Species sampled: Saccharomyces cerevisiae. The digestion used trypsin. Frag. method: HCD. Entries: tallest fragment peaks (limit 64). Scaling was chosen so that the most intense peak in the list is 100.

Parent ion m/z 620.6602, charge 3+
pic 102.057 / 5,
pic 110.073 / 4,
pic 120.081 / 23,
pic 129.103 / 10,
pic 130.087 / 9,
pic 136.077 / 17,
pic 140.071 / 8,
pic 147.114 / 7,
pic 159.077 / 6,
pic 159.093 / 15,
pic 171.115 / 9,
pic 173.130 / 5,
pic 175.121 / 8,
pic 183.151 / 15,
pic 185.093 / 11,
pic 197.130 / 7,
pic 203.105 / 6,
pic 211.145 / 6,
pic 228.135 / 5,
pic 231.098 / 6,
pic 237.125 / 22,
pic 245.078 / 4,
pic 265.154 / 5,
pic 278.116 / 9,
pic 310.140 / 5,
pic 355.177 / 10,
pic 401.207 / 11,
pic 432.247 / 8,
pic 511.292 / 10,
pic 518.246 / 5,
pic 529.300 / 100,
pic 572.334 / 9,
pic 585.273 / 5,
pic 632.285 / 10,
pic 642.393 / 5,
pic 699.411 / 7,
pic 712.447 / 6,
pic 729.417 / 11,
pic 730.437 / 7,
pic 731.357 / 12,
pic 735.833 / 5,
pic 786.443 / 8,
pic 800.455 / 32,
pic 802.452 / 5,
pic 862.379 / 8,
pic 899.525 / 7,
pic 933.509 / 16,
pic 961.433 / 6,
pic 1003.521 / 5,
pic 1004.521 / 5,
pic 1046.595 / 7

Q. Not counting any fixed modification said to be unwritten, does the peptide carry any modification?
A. No modifications to list.

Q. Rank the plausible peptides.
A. ETPAWYNVVASIPPSTK
Reliability: confident
Other contenders: none

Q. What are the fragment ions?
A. 102.057 (a1+); 129.103 (y1-H2O+); 130.087 (y1-NH3+); 136.077 (immonium Y); 147.114 (y1+); 159.077 (internal AS); 159.093 (y3-H2O++); 171.115 (internal VA); 183.151 (internal IP-CO); 185.093 (internal PS); 203.105 (a2+); 211.145 (internal IP); 231.098 (b2+); 265.154 (y5++); 278.116 (internal YN); 310.140 (b3-H2O+); 355.177 (internal PAW); 432.247 (y4+); 511.292 (y5-H2O+); 518.246 (internal PAWY); 529.300 (y5+); 585.273 (b5+); 632.285 (internal PAWYN); 642.393 (y6+); 729.417 (y7+); 731.357 (internal PAWYNV); 800.455 (y8+); 862.379 (b7+); 899.525 (y9+)